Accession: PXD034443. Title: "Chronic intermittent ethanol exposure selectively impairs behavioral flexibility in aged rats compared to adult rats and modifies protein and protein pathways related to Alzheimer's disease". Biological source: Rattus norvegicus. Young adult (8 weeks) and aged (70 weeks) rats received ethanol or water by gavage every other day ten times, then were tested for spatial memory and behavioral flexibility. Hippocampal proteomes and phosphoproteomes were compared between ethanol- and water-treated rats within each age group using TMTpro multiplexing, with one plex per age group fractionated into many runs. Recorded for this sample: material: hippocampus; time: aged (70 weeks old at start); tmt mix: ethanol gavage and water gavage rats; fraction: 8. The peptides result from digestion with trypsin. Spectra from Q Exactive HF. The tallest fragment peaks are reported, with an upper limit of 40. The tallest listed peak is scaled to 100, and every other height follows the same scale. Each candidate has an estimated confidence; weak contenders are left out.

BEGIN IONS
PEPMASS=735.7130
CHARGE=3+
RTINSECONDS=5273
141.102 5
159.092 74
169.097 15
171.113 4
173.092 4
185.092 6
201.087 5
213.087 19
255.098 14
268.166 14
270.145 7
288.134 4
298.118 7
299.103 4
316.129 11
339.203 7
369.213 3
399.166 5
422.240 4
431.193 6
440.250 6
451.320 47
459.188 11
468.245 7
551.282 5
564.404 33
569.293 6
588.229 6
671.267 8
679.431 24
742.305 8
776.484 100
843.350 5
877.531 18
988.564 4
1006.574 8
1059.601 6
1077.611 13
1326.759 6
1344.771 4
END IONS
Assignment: [Acetyl]-TEWETATPAVAETPDIK[TMTpro] (prob. 99%)
Mods: acetylation on the N-terminus and a TMTpro tag on K17
Elemental formula: C92[13C]7H154N20[15N]2O34
Matched intensity: 96%
Cleavages seen: 10 of 16
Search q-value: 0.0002
From protein: Small ribosomal subunit protein uS7 (Rps5, P24050)
Observed mass: 2204.117 Da
Order not fixed by the main ion series: T1-W3, T5-T7, P8-V10
Annotated peaks:
141.102 → PA-CO internal
159.092 → immonium W
169.097 → PA internal
171.113 → AV internal
173.092 → TA internal
185.092 → PD-CO internal
201.087 → AE internal
213.087 → PD internal
255.098 → b2-H2O
268.166 → PAV internal
270.145 → ATP internal
288.134 → EW-CO internal
298.118 → EW-H2O internal
316.129 → EW internal
339.203 → PAVA internal
369.213 → TPAV internal
431.193 → a3
451.320 → y1
459.188 → b3
468.245 → PAVAE internal
564.404 → y2
569.293 → PAVAET internal
588.229 → b4
671.267 → b5-H2O
679.431 → y3
742.305 → b6-H2O
776.484 → y4
843.350 → b7-H2O
877.531 → y5
988.564 → y6-H2O
1006.574 → y6
1059.601 → y7-H2O
1077.611 → y7
1326.759 → y10-H2O
1344.771 → y10